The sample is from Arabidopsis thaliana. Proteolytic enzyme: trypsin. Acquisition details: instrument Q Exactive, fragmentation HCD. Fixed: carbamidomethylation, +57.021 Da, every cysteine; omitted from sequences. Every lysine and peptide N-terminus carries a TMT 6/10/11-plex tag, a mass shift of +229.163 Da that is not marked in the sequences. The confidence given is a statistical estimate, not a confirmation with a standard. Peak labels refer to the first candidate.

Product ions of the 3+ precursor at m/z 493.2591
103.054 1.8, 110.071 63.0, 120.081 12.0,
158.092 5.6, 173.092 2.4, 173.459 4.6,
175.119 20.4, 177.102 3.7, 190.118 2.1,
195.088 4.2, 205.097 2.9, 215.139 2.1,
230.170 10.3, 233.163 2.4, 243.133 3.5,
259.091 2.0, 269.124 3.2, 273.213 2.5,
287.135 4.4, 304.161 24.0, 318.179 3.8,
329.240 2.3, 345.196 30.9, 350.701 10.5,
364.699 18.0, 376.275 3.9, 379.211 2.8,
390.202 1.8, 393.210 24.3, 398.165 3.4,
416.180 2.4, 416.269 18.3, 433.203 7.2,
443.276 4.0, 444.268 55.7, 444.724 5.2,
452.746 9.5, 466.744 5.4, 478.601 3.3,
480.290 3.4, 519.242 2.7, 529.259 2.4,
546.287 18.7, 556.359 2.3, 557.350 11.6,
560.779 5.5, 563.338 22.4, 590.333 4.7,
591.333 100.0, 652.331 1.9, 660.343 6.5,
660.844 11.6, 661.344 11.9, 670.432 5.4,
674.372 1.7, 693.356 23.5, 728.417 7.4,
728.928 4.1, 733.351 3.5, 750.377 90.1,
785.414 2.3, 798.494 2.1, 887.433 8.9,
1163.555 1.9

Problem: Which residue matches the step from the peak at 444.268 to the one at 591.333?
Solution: A residue mass of 147.068, that of phenylalanine (F), matches the observed gap of 147.065.

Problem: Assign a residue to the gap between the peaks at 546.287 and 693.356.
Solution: A residue mass of 147.068, that of phenylalanine (F), matches the observed gap of 147.069.

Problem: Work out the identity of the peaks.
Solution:
mz,ion
591.333,b3
750.377,y6
110.071,imm(H)
444.268,b2
345.196,b1
393.210,b5++
304.161,y2
693.356,y5
563.338,a3
175.119,y1
546.287,y4
416.269,a2
364.699,b4++
120.081,imm(F)
230.170,cleaved tag
887.433,y7
433.203,y3
158.092,y1-NH3
466.744,b6++
287.135,y2-NH3
195.088,int. HG
318.179,int. GFL
177.102,int. GF-CO
243.133,int. LE
733.351,y6-NH3
205.097,int. GF
519.242,int. FLEE
529.259,y4-NH3
416.180,y3-NH3
785.414,b5
215.139,int. LE-CO
259.091,int. EE
652.331,b9++
390.202,int. FLE

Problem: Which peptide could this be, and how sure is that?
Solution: DVFHGFLEER
P(correct): 0.99

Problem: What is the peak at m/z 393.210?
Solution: m/z 393.210, ion b5++, the first 5 residues (DVFHG), charge 2+.

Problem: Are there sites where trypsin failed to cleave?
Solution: Missed sites: 0.

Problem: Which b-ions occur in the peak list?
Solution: b1, b2, b3, b4, b5, b6 and b9.